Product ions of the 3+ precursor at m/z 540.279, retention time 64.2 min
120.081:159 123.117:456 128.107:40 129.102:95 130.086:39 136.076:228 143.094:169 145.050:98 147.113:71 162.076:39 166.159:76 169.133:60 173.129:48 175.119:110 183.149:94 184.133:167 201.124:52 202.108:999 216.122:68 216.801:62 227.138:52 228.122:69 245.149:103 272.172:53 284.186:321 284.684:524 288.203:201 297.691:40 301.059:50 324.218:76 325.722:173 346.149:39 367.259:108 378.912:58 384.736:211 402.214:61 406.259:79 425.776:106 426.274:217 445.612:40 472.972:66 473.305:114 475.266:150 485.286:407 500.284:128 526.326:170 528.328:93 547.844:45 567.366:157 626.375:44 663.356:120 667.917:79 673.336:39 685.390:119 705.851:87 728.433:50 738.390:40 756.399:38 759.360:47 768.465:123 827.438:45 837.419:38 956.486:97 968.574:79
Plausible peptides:
  (+42.01)-RLYPPSAEYPDLR (less likely, 25%)
  something else (more likely than not, 75%)
Neutral mass: 1617.815 Da
Peak labels: 136.076 is Y immonium, 288.203 is y(2), 475.266 is b(3), 500.284 is y(4), 663.356 is y(5), 175.119 is y(1), 956.486 is b(8), 827.438 is b(7), 738.390 is b(6)-H2O, 756.399 is b(6)

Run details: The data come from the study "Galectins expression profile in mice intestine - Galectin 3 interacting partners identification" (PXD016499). The biological source of the sample is Mus musculus. Digestion: trypsin. Method used for fragmentation: HCD.